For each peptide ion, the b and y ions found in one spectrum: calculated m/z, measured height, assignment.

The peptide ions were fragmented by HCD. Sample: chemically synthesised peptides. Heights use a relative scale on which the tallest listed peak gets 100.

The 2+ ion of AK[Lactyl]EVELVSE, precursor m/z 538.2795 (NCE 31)
148.06 47 y1
235.09 100 y2
272.16 23 b2
315.16 17 b5++
334.16 4 y3
401.20 35 b3
464.75 1 b8++
500.27 10 b4
576.29 1 y5
629.31 23 b5
675.36 1 y6
742.40 20 b6
804.40 1 y7
841.47 12 b7
928.50 5 b8

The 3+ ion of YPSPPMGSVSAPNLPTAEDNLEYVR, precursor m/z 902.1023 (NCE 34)
175.12 18 y1
261.12 3 b2
274.19 4 y2
348.16 3 b3
437.25 13 y3
445.21 1 b4
566.29 8 y4
605.29 1 y10++
653.82 14 y11++
673.30 3 b6
679.38 5 y5
710.36 2 y12++
730.32 3 b7
793.42 23 y6
817.35 5 b8
908.45 20 y7
916.42 7 b9
1003.46 6 b10
1037.49 23 y8
1074.49 29 b11
1108.53 28 y9
1209.57 28 y10
1285.59 18 b13
1306.63 100 y11
1398.67 5 b14
1419.71 3 y12
1533.75 2 y13
1630.81 2 y14

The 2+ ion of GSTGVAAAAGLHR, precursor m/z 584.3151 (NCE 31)
145.06 4 b2
175.12 31 y1
246.11 1 b3
303.13 15 b4
312.18 10 y2
383.72 5 y8++
425.26 7 y3
433.25 5 y9++
461.76 2 y10++
473.24 2 b6
482.28 12 y4
512.29 3 y11++
544.27 10 b7
553.32 20 y5
615.31 1 b8
624.36 34 y6
695.39 63 y7
766.43 100 y8
856.45 1 b11
865.50 10 y9
922.52 5 y10

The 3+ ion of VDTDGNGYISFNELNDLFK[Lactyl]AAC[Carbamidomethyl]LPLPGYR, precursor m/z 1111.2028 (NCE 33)
175.12 13 y1
215.10 3 b2
316.15 2 b3
338.18 2 y2
395.20 3 y3
431.18 2 b4
492.26 78 y4
602.24 3 b6
605.34 5 y5
659.26 3 b7
702.39 100 y6
815.48 24 y7
822.33 6 b8
935.41 8 b9
1022.44 2 b10
1169.51 2 b11
1259.07 1 b22++
1283.55 1 b12
1412.60 3 b13
1754.75 1 b16

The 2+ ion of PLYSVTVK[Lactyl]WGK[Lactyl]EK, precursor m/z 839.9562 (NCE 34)
147.11 21 y1
211.14 90 b2
276.16 9 y2
374.21 21 b3
461.24 18 b4
476.27 14 y3
533.29 65 y4
560.31 3 y8++
560.31 3 b5
661.36 7 b6
719.37 63 y5
791.43 9 y12++
919.49 100 y6
1018.56 25 y7
1119.60 76 y8
1218.67 25 y9
1305.70 48 y10
1468.77 51 y11
1581.85 10 y12

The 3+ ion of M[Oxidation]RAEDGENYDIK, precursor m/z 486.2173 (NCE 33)
147.11 62 y1
152.58 1 b2++
188.09 2 b3++
252.62 5 b4++
260.20 100 y2
269.65 3 y4++
304.14 10 b2
310.13 8 b5++
338.64 3 b6++
375.18 14 b3
375.22 33 y3
391.19 1 y6++
419.70 2 y7++
460.18 1 b8++
504.22 35 b4
538.29 42 y4
619.25 42 b5
652.33 69 y5
676.27 71 b6
781.37 9 y6
805.31 25 b7
838.39 8 y7
919.36 8 b8
953.42 3 y8
1197.45 3 b10

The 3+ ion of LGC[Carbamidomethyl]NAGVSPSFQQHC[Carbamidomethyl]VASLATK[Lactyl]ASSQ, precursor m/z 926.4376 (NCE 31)
147.08 100 y1
171.11 5 b2
234.11 61 y2
321.14 26 y3
392.18 18 y4
516.22 1 b5
573.24 9 b6
592.29 17 y5
693.34 7 y6
764.38 3 y7
907.41 7 b17++
1009.98 3 y18++
1035.53 2 y10
1090.50 1 b11
1131.54 3 y21++
1167.06 2 y22++
1193.57 1 b22++
1483.67 4 b14
1687.81 1 y15

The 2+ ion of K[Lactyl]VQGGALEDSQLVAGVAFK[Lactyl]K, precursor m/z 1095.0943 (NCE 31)
147.11 23 y1
300.19 73 b2
347.23 39 y2
428.25 51 b3
485.27 19 b4
494.30 55 y3
529.26 2 b10++
542.29 14 b5
565.33 84 y4
593.29 5 b11++
613.33 18 b6
649.83 1 b12++
664.40 11 y5
721.42 66 y6
726.41 20 b7
732.39 1 y13++
734.89 1 b14++
763.40 6 b15++
792.46 100 y7
824.45 1 y15++
848.45 4 b17++
855.46 11 b8
891.53 43 y8
945.50 30 y18++
970.48 16 b9
995.04 2 y19++
1004.61 28 y9
1057.52 3 b10
1132.67 7 y10
1185.57 19 b11
1219.70 20 y11
1298.66 5 b12
1334.73 65 y12
1397.73 4 b13
1463.77 47 y13
1468.76 3 b14
1576.86 21 y14
1624.85 1 b16
1647.90 5 y15
1695.89 2 b17
1704.92 13 y16
1761.94 14 y17
1890.00 10 y18
1989.07 4 y19

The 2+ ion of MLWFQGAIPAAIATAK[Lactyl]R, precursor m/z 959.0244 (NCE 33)
175.12 9 y1
245.13 7 b2
431.21 12 b3
446.27 2 y3
547.32 2 y4
578.28 3 b4
618.36 5 y5
706.34 1 b5
731.44 3 y6
763.36 1 b6
802.48 3 y7
834.40 4 b7
873.52 1 y8
947.48 1 b8
970.57 100 y9
1083.65 15 y10
1115.57 1 b10
1154.69 8 y11
1211.71 35 y12
1339.77 16 y13
1486.84 11 y14
1672.92 1 y15

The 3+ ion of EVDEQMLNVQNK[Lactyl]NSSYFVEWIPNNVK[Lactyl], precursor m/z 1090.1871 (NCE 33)
110.07 15 y1++
229.12 66 b2
344.15 38 b3
601.25 84 b5
732.29 100 b6
845.37 70 b7
959.41 48 b8
1058.48 92 b9
1186.54 24 b10